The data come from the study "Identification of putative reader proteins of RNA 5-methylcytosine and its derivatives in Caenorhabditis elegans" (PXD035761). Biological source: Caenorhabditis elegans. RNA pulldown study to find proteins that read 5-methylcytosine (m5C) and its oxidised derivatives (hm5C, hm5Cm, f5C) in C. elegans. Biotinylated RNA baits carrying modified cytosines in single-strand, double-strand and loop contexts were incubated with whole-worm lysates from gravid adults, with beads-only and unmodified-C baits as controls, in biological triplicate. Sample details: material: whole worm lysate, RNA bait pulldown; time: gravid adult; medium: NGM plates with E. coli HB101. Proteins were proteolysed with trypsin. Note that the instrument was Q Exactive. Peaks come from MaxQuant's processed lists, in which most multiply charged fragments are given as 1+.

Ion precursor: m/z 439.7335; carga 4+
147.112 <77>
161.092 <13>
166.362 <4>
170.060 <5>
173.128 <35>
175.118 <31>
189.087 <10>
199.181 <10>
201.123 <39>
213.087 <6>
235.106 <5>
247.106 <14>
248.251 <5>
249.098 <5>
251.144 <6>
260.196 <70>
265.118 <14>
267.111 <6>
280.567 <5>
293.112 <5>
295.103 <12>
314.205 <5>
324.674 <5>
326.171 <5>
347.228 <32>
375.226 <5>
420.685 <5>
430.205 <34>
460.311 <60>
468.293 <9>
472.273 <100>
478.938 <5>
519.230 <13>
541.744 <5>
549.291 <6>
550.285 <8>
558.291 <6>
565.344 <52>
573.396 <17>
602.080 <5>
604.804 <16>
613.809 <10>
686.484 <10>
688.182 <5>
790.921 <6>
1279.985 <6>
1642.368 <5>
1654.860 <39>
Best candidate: TSDEHDKEQLILSLK
Reliability: confident
Chemical formula: C75H126N20O28 | Monoisotopic mass: 1754.9050 Da | Share of listed intensity explained: 39% | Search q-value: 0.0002 | Protein's organism: Caenorhabditis elegans | Precursor neutral mass: 1754.905 Da | Residues whose order the peaks leave open: D3-Q9
Peak identities: 147.11 y1; 260.20 y2; 347.23 y3; 460.31 y4; 573.40 y5; 686.48 y6; 1654.86 y14; 189.09 b2; 161.09 a2; 314.21 internal ILS